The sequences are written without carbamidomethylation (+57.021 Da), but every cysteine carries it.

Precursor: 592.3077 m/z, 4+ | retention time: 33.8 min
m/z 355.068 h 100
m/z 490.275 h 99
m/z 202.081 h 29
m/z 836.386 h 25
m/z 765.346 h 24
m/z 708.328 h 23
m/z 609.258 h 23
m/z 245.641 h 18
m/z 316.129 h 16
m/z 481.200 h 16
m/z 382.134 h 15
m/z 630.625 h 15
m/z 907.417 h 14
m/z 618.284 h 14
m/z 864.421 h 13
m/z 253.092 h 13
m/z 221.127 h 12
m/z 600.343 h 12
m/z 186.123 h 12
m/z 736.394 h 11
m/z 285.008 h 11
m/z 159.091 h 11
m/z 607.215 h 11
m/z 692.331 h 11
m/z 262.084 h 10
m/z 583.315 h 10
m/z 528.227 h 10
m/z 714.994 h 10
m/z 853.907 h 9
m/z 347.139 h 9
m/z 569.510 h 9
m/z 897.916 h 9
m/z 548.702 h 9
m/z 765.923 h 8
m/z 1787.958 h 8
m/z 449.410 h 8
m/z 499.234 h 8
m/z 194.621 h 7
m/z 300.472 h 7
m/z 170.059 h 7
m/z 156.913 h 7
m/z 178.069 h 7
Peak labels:
490.275 y4
245.641 y4 2+
692.331 y6
836.386 y8
907.417 y9
253.092 b2
382.134 b3
481.200 b4
609.258 b6
708.328 b7
765.346 b8
864.421 b9
765.923 b16 2+
186.123 internal GK
Interpretation: DHEVAGVGVTGKPVIAGSSDPAFR - 0.90
Modifications: none
Elemental formula: C103H164N30O34
Mass error: -0.4 ppm
Matched intensity: 45%
Bond coverage: 11 of 23
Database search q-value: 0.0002
From protein: OsmC-like protein (MSMEG_0552, A0QPX5)
Position in protein: 35-58
Species: Mycolicibacterium smegmatis
Observed mass: 2365.202 Da
Order taken from the database: D1-H2, A5-G6, T10-I15, G17-S18, S19-D20, P21-R24

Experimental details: Sample origin: Mycolicibacterium smegmatis. Recorded for this sample: material: cells; genotype: CarD-FLAG; treatment: anhydrotetracycline induction; dose: 1 ng/mL anhydrotetracycline; time: exponential phase (6 h); medium: Middlebrook 7H9 with 0.2% glycerol and 0.05% Tween 80; extract: anti-FLAG immunoprecipitation eluate. Proteolysis was carried out with trypsin. Recorded with HCD fragmentation (instrument: Orbitrap Fusion Lumos).